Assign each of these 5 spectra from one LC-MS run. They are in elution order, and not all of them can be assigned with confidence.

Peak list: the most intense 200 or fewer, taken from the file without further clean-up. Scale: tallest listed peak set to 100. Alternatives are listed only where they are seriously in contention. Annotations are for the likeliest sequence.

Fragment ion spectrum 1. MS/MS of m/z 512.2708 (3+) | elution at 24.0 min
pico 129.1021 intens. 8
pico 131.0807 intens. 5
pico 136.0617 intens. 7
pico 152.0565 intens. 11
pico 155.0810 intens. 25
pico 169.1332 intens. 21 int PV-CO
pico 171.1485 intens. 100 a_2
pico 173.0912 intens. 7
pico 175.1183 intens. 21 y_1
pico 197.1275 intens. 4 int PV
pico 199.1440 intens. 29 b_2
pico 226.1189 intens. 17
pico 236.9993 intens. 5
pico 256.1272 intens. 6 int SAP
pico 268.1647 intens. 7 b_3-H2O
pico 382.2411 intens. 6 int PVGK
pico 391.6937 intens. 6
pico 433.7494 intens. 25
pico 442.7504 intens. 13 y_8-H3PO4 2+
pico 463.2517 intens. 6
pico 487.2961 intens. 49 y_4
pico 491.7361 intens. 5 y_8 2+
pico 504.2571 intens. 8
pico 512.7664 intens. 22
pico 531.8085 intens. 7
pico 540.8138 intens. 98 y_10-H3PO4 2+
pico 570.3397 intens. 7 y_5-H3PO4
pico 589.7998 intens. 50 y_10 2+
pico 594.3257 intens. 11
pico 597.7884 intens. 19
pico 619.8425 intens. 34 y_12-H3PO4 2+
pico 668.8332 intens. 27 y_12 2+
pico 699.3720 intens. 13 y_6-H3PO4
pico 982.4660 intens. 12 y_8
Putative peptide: VVSAPVGKET[Phospho]PSKR - very high
Theoretical neutral mass: 1533.7916 Da
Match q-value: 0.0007
Measured neutral mass: 1533.791 Da

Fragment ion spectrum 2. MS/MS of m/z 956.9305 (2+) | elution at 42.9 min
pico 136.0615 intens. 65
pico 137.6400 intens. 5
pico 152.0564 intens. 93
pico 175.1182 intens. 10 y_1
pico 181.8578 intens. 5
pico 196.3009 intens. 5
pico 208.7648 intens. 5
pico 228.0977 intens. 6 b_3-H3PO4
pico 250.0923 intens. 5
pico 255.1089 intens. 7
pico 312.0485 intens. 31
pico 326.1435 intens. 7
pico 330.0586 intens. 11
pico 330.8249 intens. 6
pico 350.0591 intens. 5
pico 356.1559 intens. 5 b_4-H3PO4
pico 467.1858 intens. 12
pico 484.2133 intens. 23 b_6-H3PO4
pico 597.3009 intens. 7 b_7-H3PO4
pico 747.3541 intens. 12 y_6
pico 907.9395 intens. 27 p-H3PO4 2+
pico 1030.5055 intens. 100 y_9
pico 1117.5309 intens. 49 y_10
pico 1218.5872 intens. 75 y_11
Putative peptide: SAS[Phospho]QGALTSPSVSFSNHR - low; or S[Phospho]ASQGALTSPSVSFSNHR - low
Same sequence; the site is what is uncertain.
Measured neutral mass: 1911.846 Da

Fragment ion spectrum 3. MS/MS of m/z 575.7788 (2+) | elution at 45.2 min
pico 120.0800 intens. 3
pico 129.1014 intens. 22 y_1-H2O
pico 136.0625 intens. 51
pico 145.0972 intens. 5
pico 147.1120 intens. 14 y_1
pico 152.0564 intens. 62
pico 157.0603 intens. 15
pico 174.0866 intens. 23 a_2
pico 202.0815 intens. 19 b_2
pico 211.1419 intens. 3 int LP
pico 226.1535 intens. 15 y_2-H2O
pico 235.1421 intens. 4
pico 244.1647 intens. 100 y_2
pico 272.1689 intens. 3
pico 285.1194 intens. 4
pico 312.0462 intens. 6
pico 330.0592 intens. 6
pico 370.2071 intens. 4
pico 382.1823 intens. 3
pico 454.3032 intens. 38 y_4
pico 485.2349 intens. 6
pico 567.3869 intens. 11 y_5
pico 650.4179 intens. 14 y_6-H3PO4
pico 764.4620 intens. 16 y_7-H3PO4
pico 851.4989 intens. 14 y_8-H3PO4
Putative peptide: NSSNT[Phospho]LPIPK - high; or NSS[Phospho]NTLPIPK - very low
Same sequence; the site is what is uncertain.
Theoretical neutral mass: 1149.5431 Da
Measured neutral mass: 1149.543 Da

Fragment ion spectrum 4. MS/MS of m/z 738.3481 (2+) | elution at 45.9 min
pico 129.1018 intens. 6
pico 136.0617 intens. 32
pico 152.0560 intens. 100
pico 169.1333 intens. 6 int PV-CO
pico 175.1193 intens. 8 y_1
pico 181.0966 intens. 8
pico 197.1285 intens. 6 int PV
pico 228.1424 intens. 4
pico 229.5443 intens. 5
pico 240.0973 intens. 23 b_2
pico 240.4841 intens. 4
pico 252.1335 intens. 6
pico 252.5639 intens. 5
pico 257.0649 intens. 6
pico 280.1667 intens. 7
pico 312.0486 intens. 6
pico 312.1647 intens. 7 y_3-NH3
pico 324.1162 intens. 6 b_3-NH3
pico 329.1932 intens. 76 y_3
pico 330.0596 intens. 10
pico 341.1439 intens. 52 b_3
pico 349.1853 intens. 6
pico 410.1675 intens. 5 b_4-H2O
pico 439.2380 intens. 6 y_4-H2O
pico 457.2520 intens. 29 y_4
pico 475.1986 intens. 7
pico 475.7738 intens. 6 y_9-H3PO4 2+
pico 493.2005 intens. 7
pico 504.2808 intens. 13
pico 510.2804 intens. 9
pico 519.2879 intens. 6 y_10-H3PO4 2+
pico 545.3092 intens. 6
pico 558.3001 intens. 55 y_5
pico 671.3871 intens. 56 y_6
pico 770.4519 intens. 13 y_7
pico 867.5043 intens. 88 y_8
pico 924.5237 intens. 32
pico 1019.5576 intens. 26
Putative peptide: [Gln->pyro-Glu]-QQTST[Phospho]PVLTQPGR - high; or [Gln->pyro-Glu]-QQTS[Phospho]TPVLTQPGR - very low
Same sequence; the site is what is uncertain.
Theoretical neutral mass: 1474.6817 Da
Measured neutral mass: 1474.682 Da

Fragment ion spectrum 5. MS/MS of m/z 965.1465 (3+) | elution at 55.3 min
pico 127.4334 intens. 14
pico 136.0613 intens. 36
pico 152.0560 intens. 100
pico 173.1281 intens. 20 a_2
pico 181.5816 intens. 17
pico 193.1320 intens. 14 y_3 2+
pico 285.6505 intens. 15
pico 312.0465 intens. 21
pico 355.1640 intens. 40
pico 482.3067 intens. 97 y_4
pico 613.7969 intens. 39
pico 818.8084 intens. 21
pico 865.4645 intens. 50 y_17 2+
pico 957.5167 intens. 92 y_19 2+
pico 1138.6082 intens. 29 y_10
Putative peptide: TVQS[Phospho]PNSSVPSPGLAGPVTMTSVHPPIR - low; or TVQSPNS[Phospho]SVPSPGLAGPVTMTSVHPPIR - very low; or TVQSPNSS[Phospho]VPSPGLAGPVTMTSVHPPIR - very low
Same sequence; the site is what is uncertain.
Measured neutral mass: 2892.418 Da

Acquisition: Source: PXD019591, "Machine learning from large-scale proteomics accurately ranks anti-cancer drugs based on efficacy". Organism: Homo sapiens. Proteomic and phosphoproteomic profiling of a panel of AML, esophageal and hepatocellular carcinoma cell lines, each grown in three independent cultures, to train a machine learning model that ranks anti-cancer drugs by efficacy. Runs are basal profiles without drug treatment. Conditions of this sample: material: cancer cell line. Proteolysis was carried out with trypsin. The mass spectrometer was Q Exactive Plus.